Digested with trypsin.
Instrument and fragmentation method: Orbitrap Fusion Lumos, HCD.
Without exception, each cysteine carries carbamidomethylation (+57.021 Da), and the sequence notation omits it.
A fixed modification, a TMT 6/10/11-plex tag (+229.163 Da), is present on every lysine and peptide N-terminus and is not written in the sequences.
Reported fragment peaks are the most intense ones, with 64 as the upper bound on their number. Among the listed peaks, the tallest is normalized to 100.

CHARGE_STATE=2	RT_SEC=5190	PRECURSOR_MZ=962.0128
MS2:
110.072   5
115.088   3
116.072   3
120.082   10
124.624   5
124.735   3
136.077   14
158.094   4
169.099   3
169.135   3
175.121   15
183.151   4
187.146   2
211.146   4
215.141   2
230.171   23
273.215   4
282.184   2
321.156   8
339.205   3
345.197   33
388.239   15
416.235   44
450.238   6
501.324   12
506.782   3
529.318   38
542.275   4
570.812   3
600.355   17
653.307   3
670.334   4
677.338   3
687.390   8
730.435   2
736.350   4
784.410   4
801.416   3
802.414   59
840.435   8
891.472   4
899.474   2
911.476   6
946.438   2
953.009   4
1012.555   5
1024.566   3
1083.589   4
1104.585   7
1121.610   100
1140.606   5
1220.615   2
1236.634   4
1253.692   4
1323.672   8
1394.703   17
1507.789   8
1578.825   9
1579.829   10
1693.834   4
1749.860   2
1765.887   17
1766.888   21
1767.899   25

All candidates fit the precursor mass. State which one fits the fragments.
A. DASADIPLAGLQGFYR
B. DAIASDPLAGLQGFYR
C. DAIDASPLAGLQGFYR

B

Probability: 0.99
Annotation: {"1121.610": "y10", "802.414": "b6", "416.235": "b2", "529.318": "b3", "345.197": "b1", "230.171": "intact tag", "1394.703": "y13", "600.355": "b4", "175.121": "y1", "388.239": "a2", "136.077": "immonium Y", "501.324": "a3", "1579.829": "y15+i", "120.082": "immonium F", "1578.825": "y15", "1323.672": "y12", "687.390": "b5", "1507.789": "y14", "321.156": "y2-NH3", "840.435": "y7", "1104.585": "y10-NH3", "911.476": "y8", "1012.555": "b8", "1140.606": "b10", "183.151": "int(PL-CO)", "1083.589": "b9", "670.334": "y5", "1236.634": "y11", "158.094": "y1-NH3", "542.275": "y4", "211.146": "int(PL)", "1253.692": "b11", "953.009": "precursor-H2O^2", "784.410": "b6-H2O", "653.307": "y5-NH3", "339.205": "int(PLAG)", "1024.566": "y9", "282.184": "int(PLA)", "899.474": "b7"}